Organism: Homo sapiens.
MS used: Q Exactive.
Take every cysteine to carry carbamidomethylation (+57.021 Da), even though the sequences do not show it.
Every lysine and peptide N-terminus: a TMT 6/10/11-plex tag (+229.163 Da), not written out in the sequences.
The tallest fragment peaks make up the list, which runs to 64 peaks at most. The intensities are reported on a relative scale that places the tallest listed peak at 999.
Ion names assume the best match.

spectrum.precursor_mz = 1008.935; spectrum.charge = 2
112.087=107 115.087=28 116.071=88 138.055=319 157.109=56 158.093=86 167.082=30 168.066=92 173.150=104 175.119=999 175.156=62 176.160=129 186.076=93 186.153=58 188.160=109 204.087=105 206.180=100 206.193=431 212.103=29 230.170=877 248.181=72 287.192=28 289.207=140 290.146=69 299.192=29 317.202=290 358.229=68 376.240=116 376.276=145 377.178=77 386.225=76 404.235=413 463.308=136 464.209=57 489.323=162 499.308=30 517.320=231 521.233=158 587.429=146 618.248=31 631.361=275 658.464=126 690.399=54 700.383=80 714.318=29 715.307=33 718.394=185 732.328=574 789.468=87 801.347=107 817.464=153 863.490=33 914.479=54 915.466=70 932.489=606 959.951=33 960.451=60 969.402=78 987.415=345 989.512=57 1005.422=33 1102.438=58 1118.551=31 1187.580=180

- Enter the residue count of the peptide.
  17 amino acid residues.

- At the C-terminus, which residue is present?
  It is arginine (R).

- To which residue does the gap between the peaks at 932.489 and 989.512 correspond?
  Taking the difference yields 57.023, in agreement with glycine (G), residue mass 57.021.

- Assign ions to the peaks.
  175.119  y1
290.146  y2
377.178  y3
464.209  y4
521.233  y5
732.328  y7
317.202  b1
404.235  b2
517.320  b3
631.361  b4
718.394  b5
817.464  b6
932.489  b7
989.512  b8
1118.551  b9
157.109  y1-H2O
158.093  y1-NH3
618.248  y6-NH3
714.318  y7-H2O
715.307  y7-NH3
801.347  y8-H3PO4
987.415  y10-H3PO4
1102.438  y11-H3PO4
386.225  b2-H2O
499.308  b3-H2O
700.383  b5-H2O
914.479  b7-H2O
915.466  b7-NH3
1187.580  b10-H3PO4
289.207  a1
376.240  a2
489.323  a3
690.399  a5
789.468  a6
959.951  prec-H3PO4^2+
212.103  int(PN)
112.087  imm(R-NH3)
230.170  intact tag
960.451  prec-H3PO4^2+ isotope

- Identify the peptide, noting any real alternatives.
  SSINSVDGES(ph)PNGSSDR, probability 99%

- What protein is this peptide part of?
  TBC1 domain family member 23 (TBC1D23, Q9NUY8), residues 465 to 481.

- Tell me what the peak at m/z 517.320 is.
  The annotation at m/z 517.320 is b3, which stands for the first 3 residues (SSI), charge 1+.

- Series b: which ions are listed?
  b1, b2, b3, b4, b5, b6, b7, b8 and b9.

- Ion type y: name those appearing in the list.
  y1, y2, y3, y4, y5 and y7.